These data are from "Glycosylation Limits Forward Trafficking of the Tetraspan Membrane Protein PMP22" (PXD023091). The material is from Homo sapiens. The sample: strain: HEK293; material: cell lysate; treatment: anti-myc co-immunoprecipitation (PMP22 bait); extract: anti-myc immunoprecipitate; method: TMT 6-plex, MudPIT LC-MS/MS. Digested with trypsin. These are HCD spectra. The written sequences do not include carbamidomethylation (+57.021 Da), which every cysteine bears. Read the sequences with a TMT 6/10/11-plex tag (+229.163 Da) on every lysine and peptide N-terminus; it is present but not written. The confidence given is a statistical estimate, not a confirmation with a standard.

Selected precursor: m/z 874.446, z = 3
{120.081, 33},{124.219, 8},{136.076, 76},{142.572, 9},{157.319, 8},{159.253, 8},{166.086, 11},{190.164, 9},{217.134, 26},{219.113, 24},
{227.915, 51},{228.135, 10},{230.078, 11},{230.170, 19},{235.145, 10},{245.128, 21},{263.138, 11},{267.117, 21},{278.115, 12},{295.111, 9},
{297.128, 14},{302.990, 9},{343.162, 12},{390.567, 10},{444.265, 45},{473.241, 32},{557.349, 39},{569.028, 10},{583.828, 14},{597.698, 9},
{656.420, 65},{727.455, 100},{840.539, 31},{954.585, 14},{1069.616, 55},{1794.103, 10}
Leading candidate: VDIVAINDPFIDLNYMVYMF
Chance of being right: 90%
Explained intensity: 79%
Bond coverage: 9 of 19
Protein match: Glyceraldehyde-3-phosphate dehydrogenase (GAPDH, P04406)
Residues: 28-47
Protein's organism: Homo sapiens
Precursor neutral mass: 2620.316 Da
Marked peaks:
{120.081, 33} [F immonium],{124.219, 8} [?],{136.076, 76} [Y immonium],{142.572, 9} [?],{157.319, 8} [?],{159.253, 8} [?],{166.086, 11} [y1],{190.164, 9} [?],{217.134, 26} [int PF-CO],{219.113, 24} [?],
{227.915, 51} [?],{228.135, 10} [int IN],{230.078, 11} [int ND],{230.170, 19} [intact tag],{235.145, 10} [int VY-CO],{245.128, 21} [int PF],{263.138, 11} [int VY],{267.117, 21} [int YM-CO],{278.115, 12} [int NY],{295.111, 9} [int YM],
{297.128, 14} [y2],{302.990, 9} [?],{343.162, 12} [int IND],{390.567, 10} [?],{444.265, 45} [b2],{473.241, 32} [int DPFI],{557.349, 39} [b3],{569.028, 10} [?],{583.828, 14} [?],{597.698, 9} [?],
{656.420, 65} [b4],{727.455, 100} [b5],{840.539, 31} [b6],{954.585, 14} [b7],{1069.616, 55} [b8],{1794.103, 10} [?]